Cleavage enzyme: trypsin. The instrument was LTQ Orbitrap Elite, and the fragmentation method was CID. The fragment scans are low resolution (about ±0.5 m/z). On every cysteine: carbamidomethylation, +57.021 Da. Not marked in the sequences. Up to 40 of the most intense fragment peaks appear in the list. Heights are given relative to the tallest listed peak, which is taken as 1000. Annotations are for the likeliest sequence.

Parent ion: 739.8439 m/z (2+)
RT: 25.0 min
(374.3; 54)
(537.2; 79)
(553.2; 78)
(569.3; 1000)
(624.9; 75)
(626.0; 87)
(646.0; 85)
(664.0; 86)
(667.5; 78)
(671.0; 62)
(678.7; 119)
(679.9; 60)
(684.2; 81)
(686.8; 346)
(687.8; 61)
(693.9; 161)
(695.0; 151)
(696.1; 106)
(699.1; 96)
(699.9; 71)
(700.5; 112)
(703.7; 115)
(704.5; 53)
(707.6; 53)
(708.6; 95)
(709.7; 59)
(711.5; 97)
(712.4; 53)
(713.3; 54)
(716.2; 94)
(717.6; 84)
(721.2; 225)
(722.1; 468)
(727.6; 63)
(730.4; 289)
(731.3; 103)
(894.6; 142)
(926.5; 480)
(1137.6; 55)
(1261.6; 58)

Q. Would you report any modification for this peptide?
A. Yes. Reportable: cyclisation to pyroglutamate on the N-terminus.

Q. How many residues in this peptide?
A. A total of 13 residues.

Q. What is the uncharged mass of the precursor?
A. Computed: 1477.673 Da. Method: (m/z − 1.00728) × 2.

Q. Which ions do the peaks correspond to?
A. 374.3: y4, 537.2: y5, 553.2: b5, 569.3: y10^2, 624.9: y11-H2O^2, 700.5: y6, 926.5: y8, 1137.6: y10, 1261.6: b11

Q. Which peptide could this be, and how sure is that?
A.
1. [Gln->pyro-Glu]-QTEPNPEYYGVAK (99%)

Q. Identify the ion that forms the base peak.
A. The annotation at m/z 569.3 is y10^2, which stands for the last 10 residues (PNPEYYGVAK), charge 2+.

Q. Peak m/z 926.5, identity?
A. Ion: y8. m/z: 926.5. Corresponds to the last 8 residues (PEYYGVAK), charge 1+.